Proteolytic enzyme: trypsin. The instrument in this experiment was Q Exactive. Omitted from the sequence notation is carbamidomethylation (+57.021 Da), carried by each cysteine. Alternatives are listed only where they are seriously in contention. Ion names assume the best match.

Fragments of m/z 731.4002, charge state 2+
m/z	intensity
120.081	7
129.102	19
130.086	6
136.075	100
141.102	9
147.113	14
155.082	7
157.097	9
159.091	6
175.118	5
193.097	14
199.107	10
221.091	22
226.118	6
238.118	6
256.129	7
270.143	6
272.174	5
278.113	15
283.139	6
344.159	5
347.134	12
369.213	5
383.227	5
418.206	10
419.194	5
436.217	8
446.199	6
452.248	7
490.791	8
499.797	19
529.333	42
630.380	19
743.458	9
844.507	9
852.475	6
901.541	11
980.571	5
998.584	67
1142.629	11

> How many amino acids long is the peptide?
A total of 15 residues.

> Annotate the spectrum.
129.102 -> a2 | 130.086 -> y1-NH3 | 136.075 -> Imm-Y | 147.113 -> y1 | 155.082 -> internal-PG | 157.097 -> b2 | 193.097 -> internal-GY-CO | 199.107 -> internal-TP | 221.091 -> internal-GY | 238.118 -> internal-PGT-H2O | 256.129 -> internal-PGT | 270.143 -> internal-PTA | 278.113 -> internal-GYG | 369.213 -> internal-PGTI | 383.227 -> internal-PTAL | 446.199 -> b5-H2O | 490.791 -> y10-H2O(2+) | 499.797 -> y10(2+) | 529.333 -> y5 | 630.380 -> y6 | 743.458 -> y7 | 844.507 -> y8 | 901.541 -> y9 | 980.571 -> y10-H2O | 998.584 -> y10 | 1142.629 -> y12

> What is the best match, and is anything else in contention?
1. VGYGSPGTITPTALK, probability 0.99

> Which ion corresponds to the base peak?
The identity of the m/z 136.075 peak is Imm-Y: the immonium ion of tyrosine.

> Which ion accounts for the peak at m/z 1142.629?
Ion y12 is the peak at m/z 1142.629: the last 12 residues (GSPGTITPTALK), charge 1+.

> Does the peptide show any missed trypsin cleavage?
None were missed.

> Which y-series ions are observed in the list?
y1, y5, y6, y7, y8, y9, y10 and y12.